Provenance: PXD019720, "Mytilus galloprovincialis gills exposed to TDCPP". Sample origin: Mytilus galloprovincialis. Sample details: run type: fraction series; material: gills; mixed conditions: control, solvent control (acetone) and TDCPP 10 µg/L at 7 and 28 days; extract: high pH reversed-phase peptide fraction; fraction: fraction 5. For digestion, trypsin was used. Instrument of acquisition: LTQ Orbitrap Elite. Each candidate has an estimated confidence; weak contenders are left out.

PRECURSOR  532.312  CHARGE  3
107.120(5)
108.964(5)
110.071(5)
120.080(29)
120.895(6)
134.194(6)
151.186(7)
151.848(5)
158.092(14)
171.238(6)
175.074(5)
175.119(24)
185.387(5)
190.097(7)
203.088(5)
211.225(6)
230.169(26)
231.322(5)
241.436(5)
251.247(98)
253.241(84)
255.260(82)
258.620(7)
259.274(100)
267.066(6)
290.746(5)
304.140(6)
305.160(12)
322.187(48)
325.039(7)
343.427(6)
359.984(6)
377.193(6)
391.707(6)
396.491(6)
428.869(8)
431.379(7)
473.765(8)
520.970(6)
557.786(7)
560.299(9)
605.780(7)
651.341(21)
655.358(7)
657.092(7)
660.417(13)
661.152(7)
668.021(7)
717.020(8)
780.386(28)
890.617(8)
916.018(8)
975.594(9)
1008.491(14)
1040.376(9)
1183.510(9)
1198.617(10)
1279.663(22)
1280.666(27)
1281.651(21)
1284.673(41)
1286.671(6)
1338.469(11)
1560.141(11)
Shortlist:
1. [+229.1629]-K[+229.1629]LDESLEFR	high
Elemental formula: C66[13C]8H121N15[15N]2O21 | Monoisotopic mass: 1593.9132 Da | Bond coverage: 5 of 8 | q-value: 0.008
Assignments: 120.080 -> immonium F; 158.092 -> y_1-NH3; 175.119 -> y_1; 230.169 -> whole tag; 305.160 -> y_2-NH3; 322.187 -> y_2; 651.341 -> y_5; 780.386 -> y_6; 1008.491 -> y_8